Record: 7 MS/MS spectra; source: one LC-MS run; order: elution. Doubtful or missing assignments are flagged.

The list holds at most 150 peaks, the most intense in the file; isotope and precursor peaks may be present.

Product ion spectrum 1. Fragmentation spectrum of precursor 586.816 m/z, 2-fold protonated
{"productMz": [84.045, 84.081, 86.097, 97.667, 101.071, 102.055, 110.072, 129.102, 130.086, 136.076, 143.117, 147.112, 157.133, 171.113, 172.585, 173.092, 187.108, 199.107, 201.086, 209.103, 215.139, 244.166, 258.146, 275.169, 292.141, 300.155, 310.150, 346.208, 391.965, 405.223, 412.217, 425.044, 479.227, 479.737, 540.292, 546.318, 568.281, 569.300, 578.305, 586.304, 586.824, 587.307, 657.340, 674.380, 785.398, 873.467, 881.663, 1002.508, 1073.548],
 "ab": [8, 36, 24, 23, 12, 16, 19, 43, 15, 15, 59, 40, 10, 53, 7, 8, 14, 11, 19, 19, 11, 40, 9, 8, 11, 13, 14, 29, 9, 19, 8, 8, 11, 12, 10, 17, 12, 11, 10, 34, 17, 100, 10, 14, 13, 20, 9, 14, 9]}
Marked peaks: y1 +K 147.11, y2 +Q 275.17, y3 +A 346.21, y5 +SL 546.32, y6 +Q 674.38, y8 +AQ 873.47, y9 +Q[+0.9840] 1002.51, y10 +A 1073.55, b2 +VA 171.11, b3 +Q[+0.9840] 300.16, y1-H2O 129.10, y1-NH3 130.09, y2-NH3 258.15, y6-NH3 657.34, y7-NH3 785.40, a2 143.12, parent-NH3²⁺ 578.31, AQ[+0.9840]-CO internal 173.09, AQ[+0.9840] internal 201.09, Q-NH3 immonium 84.05, K-NH3 immonium 84.08, L/I immonium 86.10, Q immonium 101.07
Matches: {"VAQ[+0.9840]AQQSLAQK": "firm, 99%"}
Explained intensity: 51%

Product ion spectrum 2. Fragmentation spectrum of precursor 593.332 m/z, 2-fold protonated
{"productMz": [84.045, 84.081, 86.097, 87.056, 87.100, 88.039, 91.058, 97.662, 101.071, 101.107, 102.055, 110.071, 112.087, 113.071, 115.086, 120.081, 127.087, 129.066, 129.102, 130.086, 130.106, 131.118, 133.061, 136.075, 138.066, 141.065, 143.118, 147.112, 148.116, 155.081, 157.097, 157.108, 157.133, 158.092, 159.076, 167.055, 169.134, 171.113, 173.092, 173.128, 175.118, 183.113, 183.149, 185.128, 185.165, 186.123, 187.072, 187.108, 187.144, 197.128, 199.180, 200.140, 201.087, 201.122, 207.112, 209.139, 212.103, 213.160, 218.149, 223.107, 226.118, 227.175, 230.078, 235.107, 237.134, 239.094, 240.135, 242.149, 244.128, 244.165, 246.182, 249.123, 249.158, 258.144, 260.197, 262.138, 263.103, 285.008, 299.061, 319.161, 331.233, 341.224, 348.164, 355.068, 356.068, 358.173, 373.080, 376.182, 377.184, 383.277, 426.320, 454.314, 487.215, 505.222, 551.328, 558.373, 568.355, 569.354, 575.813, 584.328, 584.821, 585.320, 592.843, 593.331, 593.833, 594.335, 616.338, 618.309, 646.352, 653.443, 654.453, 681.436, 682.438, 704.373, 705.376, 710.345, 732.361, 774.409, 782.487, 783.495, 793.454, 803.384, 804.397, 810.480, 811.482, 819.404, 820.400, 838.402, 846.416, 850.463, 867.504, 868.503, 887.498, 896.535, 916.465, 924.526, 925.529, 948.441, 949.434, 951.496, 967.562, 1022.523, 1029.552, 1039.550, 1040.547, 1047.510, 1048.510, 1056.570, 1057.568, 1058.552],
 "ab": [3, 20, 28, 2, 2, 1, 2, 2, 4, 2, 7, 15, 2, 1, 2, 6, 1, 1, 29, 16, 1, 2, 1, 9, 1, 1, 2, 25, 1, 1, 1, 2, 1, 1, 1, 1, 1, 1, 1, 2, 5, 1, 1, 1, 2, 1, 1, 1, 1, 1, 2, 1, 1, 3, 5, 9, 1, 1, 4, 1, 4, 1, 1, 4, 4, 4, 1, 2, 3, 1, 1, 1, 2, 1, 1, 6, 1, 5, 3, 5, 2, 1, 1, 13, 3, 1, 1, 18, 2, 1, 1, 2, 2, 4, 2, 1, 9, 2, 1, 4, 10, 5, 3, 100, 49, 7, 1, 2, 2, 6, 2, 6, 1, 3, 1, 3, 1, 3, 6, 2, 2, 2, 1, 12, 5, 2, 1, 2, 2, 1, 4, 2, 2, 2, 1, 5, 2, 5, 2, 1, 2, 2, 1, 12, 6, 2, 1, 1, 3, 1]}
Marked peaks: y1 +K 147.11, y2 +N[+0.9840] 262.14, y3 +G 319.16, y4 +G 376.18, y5 +E 505.22, y6 +I 618.31, y7 +N 732.36, y8 +A 803.38, y9 +L 916.47, y10 +L 1029.55, b3 +RLL 383.28, b4 +A 454.31, b5 +N 568.36, b6 +I 681.44, b6²⁺ 341.22, b7 +E 810.48, b8 +G 867.50, b9 +G 924.53, b10 +N[+0.9840] 1039.55, y1-H2O 129.10, y1-NH3 130.09, y2-H2O 244.13, y4-H2O 358.17, y5-H2O 487.22, b5-NH3 551.33, b7-NH3 793.45, b8-NH3 850.46, b10-NH3 1022.52, a4 426.32, a6 653.44, a7 782.49, a9 896.54, parent-H2O²⁺ 584.33, parent-NH3²⁺ 584.82, parent²⁺ 593.33, LA-CO internal 157.13, EG-CO internal 159.08, LA internal 185.13, EG internal 187.07, LL-CO internal 199.18, LL internal 227.18, GGN[+0.9840] internal 230.08, E-H2O immonium 84.05, K-NH3 immonium 84.08, L/I immonium 86.10, N immonium 87.06, K immonium 101.11, E immonium 102.06, R-NH3 immonium 112.09, L/I immonium M+1 87.10, y1-H2O M+1 130.11, y1 M+1 148.12, y4 M+1 377.18, b5 M+1 569.35, parent-NH3²⁺ M+1 585.32, parent²⁺ M+1 593.83, parent²⁺ M+2 594.34, a6 M+1 654.45, b6 M+1 682.44, a7 M+1 783.50, b7 M+1 811.48, b8 M+1 868.50, b9 M+1 925.53, b10 M+1 1040.55
Matches: {"RLLANIEGGN[+0.9840]K": "firm, 99%"}
Explained intensity: 70%

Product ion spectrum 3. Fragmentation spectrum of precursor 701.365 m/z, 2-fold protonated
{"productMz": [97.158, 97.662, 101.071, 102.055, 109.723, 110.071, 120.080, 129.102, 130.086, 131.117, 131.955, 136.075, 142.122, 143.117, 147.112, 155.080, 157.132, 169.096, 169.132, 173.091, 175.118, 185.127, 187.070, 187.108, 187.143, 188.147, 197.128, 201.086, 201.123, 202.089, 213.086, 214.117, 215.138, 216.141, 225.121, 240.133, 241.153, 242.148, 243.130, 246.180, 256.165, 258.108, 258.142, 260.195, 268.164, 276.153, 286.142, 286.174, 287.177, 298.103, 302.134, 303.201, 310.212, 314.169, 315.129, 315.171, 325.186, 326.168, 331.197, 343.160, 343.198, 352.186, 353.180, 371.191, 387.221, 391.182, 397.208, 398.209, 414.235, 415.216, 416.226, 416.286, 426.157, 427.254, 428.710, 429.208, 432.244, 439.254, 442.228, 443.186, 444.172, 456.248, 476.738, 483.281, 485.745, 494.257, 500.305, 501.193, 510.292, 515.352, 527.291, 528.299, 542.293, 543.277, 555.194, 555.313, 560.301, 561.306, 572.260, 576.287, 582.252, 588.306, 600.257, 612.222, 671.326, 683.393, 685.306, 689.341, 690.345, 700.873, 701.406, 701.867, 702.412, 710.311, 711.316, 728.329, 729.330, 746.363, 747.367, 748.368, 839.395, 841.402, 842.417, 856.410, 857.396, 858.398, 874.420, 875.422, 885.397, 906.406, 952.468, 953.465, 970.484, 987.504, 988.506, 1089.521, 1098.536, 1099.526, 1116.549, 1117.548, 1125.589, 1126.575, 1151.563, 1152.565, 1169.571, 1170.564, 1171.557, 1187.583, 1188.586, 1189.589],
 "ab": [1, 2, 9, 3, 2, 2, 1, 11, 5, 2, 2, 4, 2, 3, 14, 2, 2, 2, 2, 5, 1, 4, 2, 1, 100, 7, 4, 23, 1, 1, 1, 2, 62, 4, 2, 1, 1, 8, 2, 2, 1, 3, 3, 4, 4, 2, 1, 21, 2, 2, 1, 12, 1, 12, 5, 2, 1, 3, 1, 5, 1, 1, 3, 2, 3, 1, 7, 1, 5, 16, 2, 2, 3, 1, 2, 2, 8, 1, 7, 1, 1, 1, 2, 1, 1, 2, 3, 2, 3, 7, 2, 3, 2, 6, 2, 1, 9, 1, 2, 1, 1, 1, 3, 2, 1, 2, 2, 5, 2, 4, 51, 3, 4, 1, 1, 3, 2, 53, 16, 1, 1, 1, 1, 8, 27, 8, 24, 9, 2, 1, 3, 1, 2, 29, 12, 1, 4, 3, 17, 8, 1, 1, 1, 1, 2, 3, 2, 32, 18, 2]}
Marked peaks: no ion series assigned
Matches: unassigned

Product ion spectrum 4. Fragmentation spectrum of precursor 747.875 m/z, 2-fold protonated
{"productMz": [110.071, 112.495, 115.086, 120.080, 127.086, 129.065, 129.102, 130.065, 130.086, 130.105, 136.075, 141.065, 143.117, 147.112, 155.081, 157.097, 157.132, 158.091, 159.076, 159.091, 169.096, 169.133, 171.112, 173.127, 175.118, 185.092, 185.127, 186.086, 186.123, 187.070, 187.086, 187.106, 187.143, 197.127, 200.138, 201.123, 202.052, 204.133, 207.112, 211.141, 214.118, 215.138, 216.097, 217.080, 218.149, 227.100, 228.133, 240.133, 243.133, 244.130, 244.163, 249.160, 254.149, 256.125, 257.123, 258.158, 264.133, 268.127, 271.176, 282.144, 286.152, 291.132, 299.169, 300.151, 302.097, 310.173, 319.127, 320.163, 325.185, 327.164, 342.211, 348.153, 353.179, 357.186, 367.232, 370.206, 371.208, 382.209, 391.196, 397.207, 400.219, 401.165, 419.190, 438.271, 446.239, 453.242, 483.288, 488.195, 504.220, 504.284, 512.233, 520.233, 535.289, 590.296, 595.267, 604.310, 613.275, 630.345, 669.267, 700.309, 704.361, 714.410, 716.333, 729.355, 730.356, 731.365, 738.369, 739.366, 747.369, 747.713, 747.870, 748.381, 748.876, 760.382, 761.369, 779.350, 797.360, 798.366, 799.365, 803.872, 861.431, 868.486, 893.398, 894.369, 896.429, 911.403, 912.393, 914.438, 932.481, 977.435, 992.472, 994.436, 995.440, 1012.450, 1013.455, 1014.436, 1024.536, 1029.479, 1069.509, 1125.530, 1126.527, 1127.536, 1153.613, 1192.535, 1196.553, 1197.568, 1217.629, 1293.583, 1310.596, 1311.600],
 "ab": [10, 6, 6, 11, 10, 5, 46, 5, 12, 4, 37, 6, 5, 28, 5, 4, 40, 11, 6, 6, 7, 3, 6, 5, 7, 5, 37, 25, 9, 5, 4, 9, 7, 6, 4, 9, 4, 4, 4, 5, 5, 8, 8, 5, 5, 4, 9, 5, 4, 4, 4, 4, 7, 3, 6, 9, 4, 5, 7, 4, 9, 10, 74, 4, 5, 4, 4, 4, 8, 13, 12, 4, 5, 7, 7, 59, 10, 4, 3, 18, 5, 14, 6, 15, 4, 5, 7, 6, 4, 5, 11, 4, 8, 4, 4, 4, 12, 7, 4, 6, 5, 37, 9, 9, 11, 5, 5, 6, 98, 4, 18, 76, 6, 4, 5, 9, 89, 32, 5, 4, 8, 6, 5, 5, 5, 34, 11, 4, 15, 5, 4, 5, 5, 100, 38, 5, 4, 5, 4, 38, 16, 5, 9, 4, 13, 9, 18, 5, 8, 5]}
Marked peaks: y1 +K 147.11, y2 +Y 310.17, y3 +S 397.21, y4 +N[+0.9840] 512.23, y5 +T 613.28, y6 +S 700.31, y7 +P 797.36, y8 +N 911.40, y9 +T 1012.45, y10 +I 1125.53, b2 +AL 185.13, b3 +N 299.17, b4 +A 370.21, b5 +I 483.29, y1-H2O 129.10, y1-NH3 130.09, y5-H2O 595.27, y7-H2O 779.35, y8-H2O 893.40, y8-NH3 894.37, y9-H2O 994.44, y12-NH3 1293.58, b3-NH3 282.14, b4-NH3 353.18, a2 157.13, a3 271.18, a4 342.21, parent²⁺ 747.87, PS-CO internal 157.10, NA-CO internal 158.09, PS internal 185.09, NA internal 186.09, IT-CO internal 187.14, IT-H2O internal 197.13, LN-CO internal 200.14, IT internal 215.14, TN internal 216.10, TN[+0.9840] internal 217.08, LN internal 228.13, NAIT internal 400.22, PSTN[+0.9840] internal 401.17, PSTN[+0.9840]S internal 488.20, Y immonium 136.08, y1-H2O M+1 130.11, b4 M+1 371.21, y7 M+1 798.37, y7 M+2 799.37, y9-H2O M+1 995.44, y9 M+1 1013.46, y10 M+1 1126.53, y10 M+2 1127.54
Matches: {"ALNAITNPSTN[+0.9840]SYK": "firm, 99%"}
Explained intensity: 54%

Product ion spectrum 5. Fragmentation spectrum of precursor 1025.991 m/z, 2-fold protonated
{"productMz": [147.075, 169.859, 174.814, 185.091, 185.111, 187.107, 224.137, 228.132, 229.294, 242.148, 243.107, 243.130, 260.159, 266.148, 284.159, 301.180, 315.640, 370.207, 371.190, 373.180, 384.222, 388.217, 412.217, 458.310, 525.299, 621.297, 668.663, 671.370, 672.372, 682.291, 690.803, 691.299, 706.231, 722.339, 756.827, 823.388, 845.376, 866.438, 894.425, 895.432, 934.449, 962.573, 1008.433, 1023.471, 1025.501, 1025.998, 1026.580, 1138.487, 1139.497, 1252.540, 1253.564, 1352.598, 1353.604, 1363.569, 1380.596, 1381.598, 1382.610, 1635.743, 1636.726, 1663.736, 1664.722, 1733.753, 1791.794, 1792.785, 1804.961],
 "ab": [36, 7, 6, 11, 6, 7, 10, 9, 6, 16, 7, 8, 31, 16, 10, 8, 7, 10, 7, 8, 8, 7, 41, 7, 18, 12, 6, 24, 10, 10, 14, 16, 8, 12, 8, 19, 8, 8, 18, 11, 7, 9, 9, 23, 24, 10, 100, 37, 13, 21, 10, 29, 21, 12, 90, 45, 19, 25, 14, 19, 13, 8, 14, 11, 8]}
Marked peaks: y1 +Q 147.08, y2 +I 260.16, y3 +Q 388.22, y6 +PSV 671.37, b3 +RSE 373.18, b5 +TF 621.30, b6 +T 722.34, b7 +T 823.39, b8 +A 894.43, b9 +E 1023.47, b10 +D 1138.49, b11 +N 1252.54, b12 +Q 1380.60, b12²⁺ 690.80, b15 +PSV 1663.74, b16 +Q 1791.79, y2-H2O 242.15, y2-NH3 243.13, y3-H2O 370.21, y3-NH3 371.19, b12-NH3 1363.57, b12-NH3²⁺ 682.29, a12 1352.60, a15 1635.74, PS internal 185.09, SV internal 187.11, VQ internal 228.13, NQ internal 243.11, PSV-H2O internal 266.15, PSV internal 284.16, QPSV internal 412.22, PSVQI internal 525.30, y6 M+1 672.37, b12²⁺ M+1 691.30, b8 M+1 895.43, b10 M+1 1139.50, a12 M+1 1353.60, b12 M+1 1381.60, b12 M+2 1382.61, b16 M+1 1792.79
Matches: {"RSETFTTAEDNQPSVQIQ": "firm, 99%"}
Explained intensity: 71%

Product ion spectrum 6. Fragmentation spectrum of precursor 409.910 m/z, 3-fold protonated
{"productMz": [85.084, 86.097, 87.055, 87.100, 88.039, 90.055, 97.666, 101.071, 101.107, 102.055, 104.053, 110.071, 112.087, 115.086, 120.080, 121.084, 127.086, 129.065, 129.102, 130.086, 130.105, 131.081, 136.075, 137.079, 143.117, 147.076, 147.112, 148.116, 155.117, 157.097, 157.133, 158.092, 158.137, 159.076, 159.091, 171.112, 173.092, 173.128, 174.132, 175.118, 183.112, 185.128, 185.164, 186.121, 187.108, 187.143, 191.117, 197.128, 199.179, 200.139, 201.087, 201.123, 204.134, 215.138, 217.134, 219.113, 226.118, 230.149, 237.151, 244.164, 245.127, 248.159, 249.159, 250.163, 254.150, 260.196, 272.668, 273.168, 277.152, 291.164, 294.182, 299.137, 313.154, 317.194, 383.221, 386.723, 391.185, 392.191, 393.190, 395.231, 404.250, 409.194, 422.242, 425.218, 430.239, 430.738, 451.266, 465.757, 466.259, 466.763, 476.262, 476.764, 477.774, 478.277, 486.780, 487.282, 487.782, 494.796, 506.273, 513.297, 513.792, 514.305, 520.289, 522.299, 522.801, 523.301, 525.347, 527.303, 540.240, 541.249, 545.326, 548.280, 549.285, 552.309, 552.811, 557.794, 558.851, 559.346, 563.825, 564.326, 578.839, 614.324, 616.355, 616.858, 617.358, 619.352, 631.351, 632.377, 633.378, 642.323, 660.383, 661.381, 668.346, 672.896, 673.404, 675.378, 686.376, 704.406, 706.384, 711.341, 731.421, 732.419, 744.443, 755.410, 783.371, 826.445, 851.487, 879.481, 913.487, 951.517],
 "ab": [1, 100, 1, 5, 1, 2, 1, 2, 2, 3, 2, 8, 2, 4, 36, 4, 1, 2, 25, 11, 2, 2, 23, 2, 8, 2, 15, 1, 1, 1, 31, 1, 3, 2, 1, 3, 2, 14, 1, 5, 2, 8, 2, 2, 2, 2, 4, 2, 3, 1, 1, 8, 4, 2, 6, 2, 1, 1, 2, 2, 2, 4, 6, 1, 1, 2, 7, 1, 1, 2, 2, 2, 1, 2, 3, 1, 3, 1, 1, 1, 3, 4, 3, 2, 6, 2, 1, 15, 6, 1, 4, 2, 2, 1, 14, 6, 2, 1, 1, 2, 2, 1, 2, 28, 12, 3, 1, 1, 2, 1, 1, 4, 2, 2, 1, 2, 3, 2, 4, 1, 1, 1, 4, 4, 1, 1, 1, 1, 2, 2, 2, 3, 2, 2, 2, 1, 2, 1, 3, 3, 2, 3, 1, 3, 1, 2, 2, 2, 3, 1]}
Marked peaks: y1 +A 90.06, y3 +AR 317.19, y5²⁺ +RA 272.67, y7²⁺ +LN[+0.9840] 386.72, y8²⁺ +A 422.24, y9²⁺ +S 465.76, y10²⁺ +L 522.30, y11²⁺ +I 578.84, b2 +AI 185.13, y5-NH3 527.30, y6-NH3 642.32, y7-NH3 755.41, y8-NH3 826.45, y9-NH3 913.49, y10-H2O²⁺ 513.30, y10-NH3²⁺ 513.79, a2 157.13, L/I immonium 86.10, R-NH3 immonium 112.09, L/I immonium M+1 87.10, a2 M+1 158.14, y5²⁺ M+1 273.17, y9²⁺ M+1 466.26, y9²⁺ M+2 466.76, y10²⁺ M+1 522.80, y10²⁺ M+2 523.30
Matches: {"AILSALN[+0.9840]RAARA": "firm, 98%"}
Explained intensity: 38%

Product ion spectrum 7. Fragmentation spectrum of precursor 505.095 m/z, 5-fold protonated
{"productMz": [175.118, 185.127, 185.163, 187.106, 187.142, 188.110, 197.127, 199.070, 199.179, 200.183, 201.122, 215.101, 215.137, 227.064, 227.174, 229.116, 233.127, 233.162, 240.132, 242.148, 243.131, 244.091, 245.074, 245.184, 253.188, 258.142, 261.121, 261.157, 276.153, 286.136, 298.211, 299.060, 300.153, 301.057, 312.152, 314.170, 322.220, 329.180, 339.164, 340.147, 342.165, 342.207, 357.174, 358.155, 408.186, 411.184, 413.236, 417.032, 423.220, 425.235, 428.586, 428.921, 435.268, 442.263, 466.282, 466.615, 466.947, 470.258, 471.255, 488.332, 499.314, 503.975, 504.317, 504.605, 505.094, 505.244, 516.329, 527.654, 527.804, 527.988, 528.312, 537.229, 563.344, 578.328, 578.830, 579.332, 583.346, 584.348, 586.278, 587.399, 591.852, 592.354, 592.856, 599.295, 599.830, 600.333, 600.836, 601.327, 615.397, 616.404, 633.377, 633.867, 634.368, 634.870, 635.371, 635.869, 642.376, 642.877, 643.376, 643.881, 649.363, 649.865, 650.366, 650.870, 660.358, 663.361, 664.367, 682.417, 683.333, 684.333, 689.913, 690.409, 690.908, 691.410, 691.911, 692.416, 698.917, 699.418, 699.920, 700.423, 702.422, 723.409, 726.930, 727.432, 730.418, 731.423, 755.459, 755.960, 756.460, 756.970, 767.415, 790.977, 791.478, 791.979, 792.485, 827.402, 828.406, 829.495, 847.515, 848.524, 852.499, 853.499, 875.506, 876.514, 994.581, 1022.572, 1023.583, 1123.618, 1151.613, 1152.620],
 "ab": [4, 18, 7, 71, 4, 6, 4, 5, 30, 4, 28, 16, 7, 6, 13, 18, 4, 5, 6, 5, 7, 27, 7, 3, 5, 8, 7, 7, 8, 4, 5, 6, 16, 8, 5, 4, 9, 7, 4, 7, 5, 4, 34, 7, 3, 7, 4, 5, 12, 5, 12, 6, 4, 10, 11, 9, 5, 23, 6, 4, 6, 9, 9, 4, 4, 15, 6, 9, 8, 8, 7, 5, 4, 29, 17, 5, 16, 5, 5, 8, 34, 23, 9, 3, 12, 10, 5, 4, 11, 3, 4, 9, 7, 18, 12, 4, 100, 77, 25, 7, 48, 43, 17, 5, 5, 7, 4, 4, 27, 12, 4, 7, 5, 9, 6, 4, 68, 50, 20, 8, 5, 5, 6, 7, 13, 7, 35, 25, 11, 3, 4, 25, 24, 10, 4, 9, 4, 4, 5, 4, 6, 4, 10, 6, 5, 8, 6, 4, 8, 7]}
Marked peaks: y5²⁺ 322.22, y7²⁺ +PE 435.27, y8²⁺ +K 499.31, y9²⁺ +Q 563.34, y10²⁺ +G 591.85, y11²⁺ +T 642.38, y11³⁺ 428.59, y12²⁺ +I 698.92, y12³⁺ 466.28, y13²⁺ +L 755.46, y14²⁺ +A 790.98, y14³⁺ 527.65, y15²⁺ +L 847.52, b2 +LI 227.17, b5 +N[+0.9840]GA 470.26, b6 +L 583.35, b8 +ED 827.40, y2-NH3 201.12, y7-NH3 852.50, y11-NH3²⁺ 633.87, y12-H2O²⁺ 689.91, y12-NH3²⁺ 690.41, a2 199.18, a5 442.26, GAL internal 242.15, N[+0.9840]GA internal 244.09, IN[+0.9840]G internal 286.14, LAL internal 298.21, DLA internal 300.15, ALE internal 314.17, LED-H2O internal 340.15, IN[+0.9840]GA internal 357.17, LED internal 358.16, DLAL internal 413.24, a2 M+1 200.18, y11³⁺ M+1 428.92, y12³⁺ M+1 466.62, y12³⁺ M+2 466.95, y14³⁺ M+1 527.99, b6 M+1 584.35, y10²⁺ M+1 592.35, y10²⁺ M+2 592.86, y11-NH3²⁺ M+1 634.37, y11²⁺ M+1 642.88, y11²⁺ M+2 643.38, y11²⁺ M+3 643.88, y12-NH3²⁺ M+1 690.91, y12²⁺ M+1 699.42, y12²⁺ M+2 699.92, y12²⁺ M+3 700.42, y13²⁺ M+1 755.96, y13²⁺ M+2 756.46, y14²⁺ M+1 791.48, y14²⁺ M+2 791.98, y14²⁺ M+3 792.49, b8 M+1 828.41, y7-NH3 M+1 853.50
Matches: {"LIN[+0.9840]GALEDLALITGQKPELRRAK at M+1": "good, 90%"}
Explained intensity: 53%

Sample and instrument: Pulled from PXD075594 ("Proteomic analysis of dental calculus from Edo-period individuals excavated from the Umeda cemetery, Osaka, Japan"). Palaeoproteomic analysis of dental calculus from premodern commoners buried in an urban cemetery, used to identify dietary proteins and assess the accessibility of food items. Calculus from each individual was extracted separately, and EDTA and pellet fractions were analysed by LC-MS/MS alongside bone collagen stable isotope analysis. Experimental condition: organism: Homo sapiens; material: dental calculus (archaeological). Digested with trypsin. The fragmentation method was HCD, and the measurements were made on Q Exactive Plus.